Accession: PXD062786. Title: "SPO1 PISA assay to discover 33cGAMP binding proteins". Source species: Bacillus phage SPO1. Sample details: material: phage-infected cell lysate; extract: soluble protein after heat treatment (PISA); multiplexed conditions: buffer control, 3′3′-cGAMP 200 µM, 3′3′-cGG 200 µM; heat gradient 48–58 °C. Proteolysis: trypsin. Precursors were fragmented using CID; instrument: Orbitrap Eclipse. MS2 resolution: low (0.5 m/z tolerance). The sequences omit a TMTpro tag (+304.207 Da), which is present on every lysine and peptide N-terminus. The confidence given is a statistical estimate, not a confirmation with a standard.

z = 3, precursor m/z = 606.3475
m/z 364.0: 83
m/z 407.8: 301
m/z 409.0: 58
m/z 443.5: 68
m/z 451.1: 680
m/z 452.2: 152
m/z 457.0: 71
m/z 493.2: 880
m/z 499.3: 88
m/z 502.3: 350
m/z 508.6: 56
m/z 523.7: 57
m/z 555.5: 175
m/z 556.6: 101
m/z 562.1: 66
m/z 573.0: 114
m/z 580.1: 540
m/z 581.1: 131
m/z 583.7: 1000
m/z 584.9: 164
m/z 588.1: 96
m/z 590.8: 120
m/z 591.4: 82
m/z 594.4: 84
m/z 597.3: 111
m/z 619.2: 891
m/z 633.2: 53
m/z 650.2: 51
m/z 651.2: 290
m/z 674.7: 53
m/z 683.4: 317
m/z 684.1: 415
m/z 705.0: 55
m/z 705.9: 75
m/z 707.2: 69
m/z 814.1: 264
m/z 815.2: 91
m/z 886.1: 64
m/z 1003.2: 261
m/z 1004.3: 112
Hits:
* DIGNLSVYAEK (confidence 0.99)
Calculated mass: 1816.0228 Da
Matched intensity: 76%
Precursor neutral mass: 1816.021 Da
Fragment assignments:
y4++: 407.8
b6-H2O++: 443.5
y1+: 451.1
y1+ M+1: 452.2
y5++: 457.0
b7-H2O++: 493.2
b7++: 502.3
y2+: 580.1
y2+ M+1: 581.1
b8++: 583.7
b9++: 619.2
y3-H2O+: 633.2
y3+: 651.2
b10-H2O++: 674.7
b10++: 684.1
y4+: 814.1
y4+ M+1: 815.2
b7+: 1003.2
b7+ M+1: 1004.3